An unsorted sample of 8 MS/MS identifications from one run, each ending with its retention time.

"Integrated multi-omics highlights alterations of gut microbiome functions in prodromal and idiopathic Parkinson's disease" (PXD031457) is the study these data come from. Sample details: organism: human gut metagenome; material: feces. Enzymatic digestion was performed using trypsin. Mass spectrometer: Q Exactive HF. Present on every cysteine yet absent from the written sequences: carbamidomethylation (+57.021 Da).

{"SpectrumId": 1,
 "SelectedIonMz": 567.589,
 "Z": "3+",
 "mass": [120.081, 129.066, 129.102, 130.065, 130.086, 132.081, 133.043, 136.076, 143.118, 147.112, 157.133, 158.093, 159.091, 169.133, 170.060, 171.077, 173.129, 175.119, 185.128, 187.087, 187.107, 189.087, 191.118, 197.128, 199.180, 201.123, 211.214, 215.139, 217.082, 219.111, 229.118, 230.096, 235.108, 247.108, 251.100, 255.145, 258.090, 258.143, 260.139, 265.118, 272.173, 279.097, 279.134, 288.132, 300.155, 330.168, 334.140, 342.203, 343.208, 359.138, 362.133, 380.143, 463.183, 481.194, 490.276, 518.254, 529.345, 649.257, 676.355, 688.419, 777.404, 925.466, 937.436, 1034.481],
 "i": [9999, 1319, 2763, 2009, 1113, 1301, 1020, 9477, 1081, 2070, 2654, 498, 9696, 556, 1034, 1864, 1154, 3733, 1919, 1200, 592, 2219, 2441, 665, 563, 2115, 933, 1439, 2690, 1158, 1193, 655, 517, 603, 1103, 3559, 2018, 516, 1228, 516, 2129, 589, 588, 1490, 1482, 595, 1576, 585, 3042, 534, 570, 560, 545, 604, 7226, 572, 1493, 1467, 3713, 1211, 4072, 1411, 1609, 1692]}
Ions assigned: {"175.119": "y1 +R", "272.173": "y2 +P", "343.208": "y3 +A", "490.276": "y4 +F", "676.355": "y5 +W", "777.404": "y6 +T", "937.436": "y7 +C", "1034.481": "y8 +P", "217.082": "b2 +TD", "380.143": "b3 +Y", "481.194": "b4 +T", "158.093": "y1-NH3", "255.145": "y2-NH3", "330.168": "y5-NH3++", "362.133": "b3-H2O", "463.183": "b4-H2O", "649.257": "b5-H2O", "189.087": "a2", "191.118": "internal FA-CO", "219.111": "internal FA", "230.096": "internal PC-CO", "247.108": "internal YT-H2O", "251.100": "internal DY-CO", "258.090": "internal PC", "260.139": "internal TW-CO", "265.118": "internal YT", "279.097": "internal DY", "288.132": "internal TW", "359.138": "internal PCT", "120.081": "Imm-F", "133.043": "Imm-C(cam)", "136.076": "Imm-Y", "159.091": "Imm-W"}
Proposed sequence: TDYTWPCTWFAPR (prob. 99%)
Elution time: 109.2 minutes

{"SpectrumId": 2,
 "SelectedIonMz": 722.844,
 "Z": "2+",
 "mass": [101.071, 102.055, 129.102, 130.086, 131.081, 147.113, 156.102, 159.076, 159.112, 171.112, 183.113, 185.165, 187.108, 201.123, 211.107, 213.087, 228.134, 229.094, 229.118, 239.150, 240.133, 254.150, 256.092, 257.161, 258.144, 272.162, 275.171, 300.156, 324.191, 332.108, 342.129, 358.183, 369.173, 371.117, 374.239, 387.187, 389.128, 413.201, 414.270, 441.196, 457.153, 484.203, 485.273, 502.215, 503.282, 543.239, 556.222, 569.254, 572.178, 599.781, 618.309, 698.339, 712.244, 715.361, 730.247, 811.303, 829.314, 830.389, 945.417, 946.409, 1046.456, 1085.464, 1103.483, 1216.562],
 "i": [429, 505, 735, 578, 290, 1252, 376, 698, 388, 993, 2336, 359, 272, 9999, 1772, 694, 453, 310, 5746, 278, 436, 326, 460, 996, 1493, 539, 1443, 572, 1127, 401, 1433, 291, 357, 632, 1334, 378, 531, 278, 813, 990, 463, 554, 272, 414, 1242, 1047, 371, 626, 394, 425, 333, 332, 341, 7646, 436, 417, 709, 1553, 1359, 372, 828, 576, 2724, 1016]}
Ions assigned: {"147.113": "y1 +K", "275.171": "y2 +Q", "374.239": "y3 +V", "503.282": "y4 +E", "618.309": "y5 +D", "715.361": "y6 +P", "358.183": "y6++", "830.389": "y7 +D", "945.417": "y8 +D", "1046.456": "y9 +T", "1103.483": "y10 +G", "1216.562": "y11 +L", "229.118": "b2 +EV", "129.102": "y1-H2O", "130.086": "y1-NH3", "257.161": "y2-H2O", "258.144": "y2-NH3", "485.273": "y4-H2O", "698.339": "y6-NH3", "1085.464": "y10-H2O", "543.239": "y10-H2O++", "599.781": "y11-H2O++", "211.107": "b2-H2O", "324.191": "b3-H2O", "102.055": "a1", "201.123": "a2", "131.081": "internal GT-CO", "159.076": "internal GT", "171.112": "internal LG", "213.087": "internal DP", "228.134": "internal VQ", "254.150": "internal LGT-H2O", "272.162": "internal LGT", "332.108": "internal TDD", "342.129": "internal PDE", "387.187": "internal LGTD", "389.128": "internal GTDD", "441.196": "internal PDEV", "457.153": "internal DPDE", "569.254": "internal PDEVQ", "101.071": "Imm-Q"}
Proposed sequence: EVLGTDDPDEVQK (prob. 99%)
Elution time: 43.3 minutes

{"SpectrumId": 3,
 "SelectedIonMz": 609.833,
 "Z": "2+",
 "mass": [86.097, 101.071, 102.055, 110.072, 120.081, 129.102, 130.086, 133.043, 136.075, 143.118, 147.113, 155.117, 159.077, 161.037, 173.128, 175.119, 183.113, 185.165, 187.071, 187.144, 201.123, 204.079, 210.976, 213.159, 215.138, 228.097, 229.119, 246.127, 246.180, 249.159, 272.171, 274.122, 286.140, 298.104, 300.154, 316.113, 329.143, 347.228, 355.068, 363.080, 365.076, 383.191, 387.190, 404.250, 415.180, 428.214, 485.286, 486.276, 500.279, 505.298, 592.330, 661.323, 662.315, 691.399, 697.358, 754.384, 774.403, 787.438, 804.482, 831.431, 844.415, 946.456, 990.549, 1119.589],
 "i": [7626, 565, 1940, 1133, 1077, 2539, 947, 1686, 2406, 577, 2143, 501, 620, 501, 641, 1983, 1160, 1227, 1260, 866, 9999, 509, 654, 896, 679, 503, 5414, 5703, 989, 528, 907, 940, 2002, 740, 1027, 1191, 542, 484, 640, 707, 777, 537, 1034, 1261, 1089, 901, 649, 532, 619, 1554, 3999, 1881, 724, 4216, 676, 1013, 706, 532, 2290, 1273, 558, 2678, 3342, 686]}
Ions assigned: {"147.113": "y1 +K", "246.180": "y2 +V", "347.228": "y3 +T", "404.250": "y4 +G", "505.298": "y5 +T", "592.330": "y6 +S", "691.399": "y7 +V", "804.482": "y8 +I", "990.549": "y10 +GE", "1119.589": "y11 +E", "229.119": "b2 +VE", "286.140": "b3 +G", "415.180": "b4 +E", "129.102": "y1-H2O", "130.086": "y1-NH3", "201.123": "a2", "387.190": "a4", "159.077": "internal TG", "185.165": "internal IV-CO", "187.071": "internal EG", "213.159": "internal IV", "298.104": "internal EGE-H2O", "300.154": "internal GEI", "316.113": "internal EGE", "86.097": "Imm-L/I", "102.055": "Imm-E"}
Proposed sequence: VEGEIVSTGTVK (prob. 99%)
Elution time: 42.7 minutes

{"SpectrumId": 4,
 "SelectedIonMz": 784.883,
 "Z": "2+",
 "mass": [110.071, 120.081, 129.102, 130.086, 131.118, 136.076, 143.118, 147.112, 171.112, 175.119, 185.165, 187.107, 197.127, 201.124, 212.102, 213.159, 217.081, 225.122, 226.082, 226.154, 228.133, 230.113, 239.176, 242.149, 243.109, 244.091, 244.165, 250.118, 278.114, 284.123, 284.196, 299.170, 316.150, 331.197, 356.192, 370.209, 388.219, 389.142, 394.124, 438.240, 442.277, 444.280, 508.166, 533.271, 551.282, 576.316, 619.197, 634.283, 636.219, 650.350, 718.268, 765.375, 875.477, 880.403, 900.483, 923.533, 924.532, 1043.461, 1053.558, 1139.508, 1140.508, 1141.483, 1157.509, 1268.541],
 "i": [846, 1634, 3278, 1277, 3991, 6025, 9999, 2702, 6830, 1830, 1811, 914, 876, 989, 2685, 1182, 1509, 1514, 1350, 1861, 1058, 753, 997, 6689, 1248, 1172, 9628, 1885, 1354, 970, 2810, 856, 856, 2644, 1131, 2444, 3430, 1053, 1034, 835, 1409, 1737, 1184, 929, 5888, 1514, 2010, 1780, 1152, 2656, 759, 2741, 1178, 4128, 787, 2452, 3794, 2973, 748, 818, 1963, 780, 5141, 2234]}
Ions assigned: {"147.112": "y1 +K", "244.165": "y2 +P", "331.197": "y3 +S", "388.219": "y4 +G", "551.282": "y5 +Y", "650.350": "y6 +V", "765.375": "y7 +D", "880.403": "y8 +D", "1043.461": "y9 +Y", "1157.509": "y10 +N", "171.112": "b2 +GI", "284.196": "b3 +L", "129.102": "y1-H2O", "130.086": "y1-NH3", "226.154": "y2-H2O", "370.209": "y4-H2O", "533.271": "y5-H2O", "1139.508": "y10-H2O", "1268.541": "y11-NH3", "634.283": "y11-H2O++", "143.118": "a2", "242.149": "internal LQ", "243.109": "internal QN", "250.118": "internal NY-CO", "278.114": "internal NY", "356.192": "internal LQN", "394.124": "internal YDD", "508.166": "internal NYDD", "136.076": "Imm-Y"}
Proposed sequence: GILQNYDDVYGSPK (prob. 99%)
Elution time: 74.5 minutes

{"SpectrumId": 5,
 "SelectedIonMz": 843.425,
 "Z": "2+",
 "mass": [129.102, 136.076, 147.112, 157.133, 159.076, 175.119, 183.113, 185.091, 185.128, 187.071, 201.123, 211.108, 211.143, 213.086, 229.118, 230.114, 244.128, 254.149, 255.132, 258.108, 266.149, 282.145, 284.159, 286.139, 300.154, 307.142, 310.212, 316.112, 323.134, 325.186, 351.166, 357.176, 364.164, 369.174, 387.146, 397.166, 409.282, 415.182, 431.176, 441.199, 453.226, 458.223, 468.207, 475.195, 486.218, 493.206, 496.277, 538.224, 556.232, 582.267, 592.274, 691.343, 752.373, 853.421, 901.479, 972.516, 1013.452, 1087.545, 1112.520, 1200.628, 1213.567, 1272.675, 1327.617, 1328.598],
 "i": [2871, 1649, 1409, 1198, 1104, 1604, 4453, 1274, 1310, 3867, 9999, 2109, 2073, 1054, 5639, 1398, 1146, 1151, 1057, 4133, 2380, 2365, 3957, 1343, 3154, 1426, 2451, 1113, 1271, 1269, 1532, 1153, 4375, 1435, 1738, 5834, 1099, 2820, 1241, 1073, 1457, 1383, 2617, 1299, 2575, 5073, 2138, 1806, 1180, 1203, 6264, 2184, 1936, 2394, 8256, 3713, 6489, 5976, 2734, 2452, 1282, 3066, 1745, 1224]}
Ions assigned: {"147.112": "y1 +K", "307.142": "y2 +C", "364.164": "y3 +G", "493.206": "y4 +E", "592.274": "y5 +V", "691.343": "y6 +V", "901.479": "y8 +PL", "972.516": "y9 +A", "1087.545": "y10 +D", "1200.628": "y11 +I", "229.118": "b2 +EV", "300.154": "b3 +A", "415.182": "b4 +D", "486.218": "b5 +A", "129.102": "y1-H2O", "475.195": "y4-H2O", "211.108": "b2-H2O", "282.145": "b3-H2O", "397.166": "b4-H2O", "468.207": "b5-H2O", "201.123": "a2", "458.223": "a5", "157.133": "internal AI-CO", "159.076": "internal AD-CO", "185.128": "internal AI", "187.071": "internal AD", "211.143": "internal PL", "258.108": "internal ADA", "286.139": "internal VAD", "310.212": "internal PLV", "357.176": "internal VADA", "409.282": "internal PLVV"}
Proposed sequence: EVADAIDAPLVVEGCK (prob. 99%)
Elution time: 80.4 minutes

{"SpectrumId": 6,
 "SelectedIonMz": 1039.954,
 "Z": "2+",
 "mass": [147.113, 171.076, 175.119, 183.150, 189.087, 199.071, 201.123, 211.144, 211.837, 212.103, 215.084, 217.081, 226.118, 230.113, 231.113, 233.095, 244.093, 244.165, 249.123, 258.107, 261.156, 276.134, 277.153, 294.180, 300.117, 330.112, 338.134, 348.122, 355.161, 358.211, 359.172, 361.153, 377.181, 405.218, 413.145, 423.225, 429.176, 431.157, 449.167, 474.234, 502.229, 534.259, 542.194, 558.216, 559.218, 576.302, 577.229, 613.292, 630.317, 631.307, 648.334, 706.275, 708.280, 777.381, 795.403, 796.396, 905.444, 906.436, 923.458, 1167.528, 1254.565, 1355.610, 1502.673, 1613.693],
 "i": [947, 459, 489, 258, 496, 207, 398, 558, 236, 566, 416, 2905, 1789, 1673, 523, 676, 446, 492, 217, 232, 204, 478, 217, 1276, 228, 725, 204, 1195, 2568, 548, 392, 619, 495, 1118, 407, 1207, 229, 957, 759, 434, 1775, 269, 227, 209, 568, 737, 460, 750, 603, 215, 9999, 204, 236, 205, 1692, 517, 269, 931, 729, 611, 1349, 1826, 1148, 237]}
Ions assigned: {"147.113": "y1 +K", "294.180": "y2 +F", "423.225": "y3 +E", "648.334": "y5 +PQ", "795.403": "y6 +F", "923.458": "y7 +Q", "1167.528": "y9 +ED", "1254.565": "y10 +S", "1355.610": "y11 +T", "1502.673": "y12 +F", "217.081": "b2 +TD", "348.122": "b3 +M", "449.167": "b4 +T", "577.229": "b5 +Q", "277.153": "y2-NH3", "405.218": "y3-H2O", "534.259": "y4-NH3", "630.317": "y5-H2O", "631.307": "y5-NH3", "905.444": "y7-H2O", "906.436": "y7-NH3", "1613.693": "y13-NH3", "199.071": "b2-H2O", "330.112": "b3-H2O", "431.157": "b4-H2O", "559.218": "b5-H2O", "189.087": "a2", "212.103": "internal TQ-H2O", "215.084": "internal MT-H2O", "226.118": "internal PQ", "230.113": "internal TQ", "231.113": "internal FT-H2O", "233.095": "internal MT", "244.093": "internal DQ", "249.123": "internal FT", "258.107": "internal QE", "276.134": "internal QF", "355.161": "internal PQE", "359.172": "internal TQF-H2O", "361.153": "internal MTQ", "377.181": "internal TQF", "502.229": "internal FPQE"}
Proposed sequence: TDMTQFTSEDQFPQEFK (prob. 99%)
Elution time: 89.2 minutes

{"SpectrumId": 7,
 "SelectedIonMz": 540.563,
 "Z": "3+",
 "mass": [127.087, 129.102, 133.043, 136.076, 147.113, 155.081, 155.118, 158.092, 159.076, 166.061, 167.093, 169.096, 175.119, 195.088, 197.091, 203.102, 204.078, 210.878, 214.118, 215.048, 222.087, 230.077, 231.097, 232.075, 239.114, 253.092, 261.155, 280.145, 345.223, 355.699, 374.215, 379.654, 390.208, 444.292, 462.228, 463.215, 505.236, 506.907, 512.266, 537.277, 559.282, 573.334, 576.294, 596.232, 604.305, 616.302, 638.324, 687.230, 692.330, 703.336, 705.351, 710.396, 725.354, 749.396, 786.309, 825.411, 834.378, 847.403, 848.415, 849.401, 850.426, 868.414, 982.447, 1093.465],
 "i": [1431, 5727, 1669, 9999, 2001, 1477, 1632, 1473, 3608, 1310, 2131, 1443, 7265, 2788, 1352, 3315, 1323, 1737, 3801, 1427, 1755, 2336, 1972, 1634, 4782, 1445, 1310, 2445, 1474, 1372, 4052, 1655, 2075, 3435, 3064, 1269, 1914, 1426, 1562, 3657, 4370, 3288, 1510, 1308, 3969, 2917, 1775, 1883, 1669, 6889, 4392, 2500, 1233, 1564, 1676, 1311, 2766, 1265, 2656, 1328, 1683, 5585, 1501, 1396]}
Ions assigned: {"175.119": "y1 +R", "462.228": "y4 +ASE", "559.282": "y5 +P", "280.145": "y5++", "616.302": "y6 +G", "703.336": "y7 +S", "834.378": "y8 +M", "1093.465": "y10 +CV", "232.075": "b2 +AC", "687.230": "b6", "786.309": "b7 +V", "158.092": "y1-NH3", "204.078": "a2", "133.043": "Imm-C(cam)"}
Proposed sequence: ACASHCVMSGPASER (prob. 99%)
Elution time: 30.5 minutes

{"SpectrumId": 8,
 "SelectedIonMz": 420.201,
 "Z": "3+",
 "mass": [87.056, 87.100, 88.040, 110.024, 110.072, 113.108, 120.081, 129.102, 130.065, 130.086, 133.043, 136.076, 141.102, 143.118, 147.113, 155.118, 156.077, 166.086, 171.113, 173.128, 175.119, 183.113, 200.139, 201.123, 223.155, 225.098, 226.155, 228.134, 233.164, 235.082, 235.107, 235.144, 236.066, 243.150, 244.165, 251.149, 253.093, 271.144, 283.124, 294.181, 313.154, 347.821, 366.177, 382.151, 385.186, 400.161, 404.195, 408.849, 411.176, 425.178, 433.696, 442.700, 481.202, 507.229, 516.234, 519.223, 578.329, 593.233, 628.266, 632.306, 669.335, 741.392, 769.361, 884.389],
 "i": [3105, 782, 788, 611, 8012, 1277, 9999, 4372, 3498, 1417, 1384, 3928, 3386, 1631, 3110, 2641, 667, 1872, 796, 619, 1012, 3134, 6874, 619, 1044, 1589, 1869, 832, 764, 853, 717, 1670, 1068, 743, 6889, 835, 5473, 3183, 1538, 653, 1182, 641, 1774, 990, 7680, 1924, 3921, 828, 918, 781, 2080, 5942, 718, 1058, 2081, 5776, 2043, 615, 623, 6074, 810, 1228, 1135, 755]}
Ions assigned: {"147.113": "y1 +K", "244.165": "y2 +P", "404.195": "y3 +C", "519.223": "y4 +D", "632.306": "y5 +I", "769.361": "y6 +H", "385.186": "y6++", "884.389": "y7 +D", "442.700": "y7++", "516.234": "y8++ +F", "228.134": "b2 +NL", "129.102": "y1-H2O", "130.086": "y1-NH3", "226.155": "y2-H2O", "433.696": "y7-H2O++", "507.229": "y8-H2O++", "87.056": "a1", "200.139": "a2", "223.155": "internal HI-CO", "225.098": "internal DH-CO", "251.149": "internal HI", "253.093": "internal DH", "366.177": "internal DHI", "400.161": "internal FDH", "481.202": "internal DHID", "88.040": "Imm-D", "110.072": "Imm-H", "120.081": "Imm-F", "133.043": "Imm-C(cam)"}
Proposed sequence: NLFDHIDCPK (prob. 99%)
Elution time: 64.7 minutes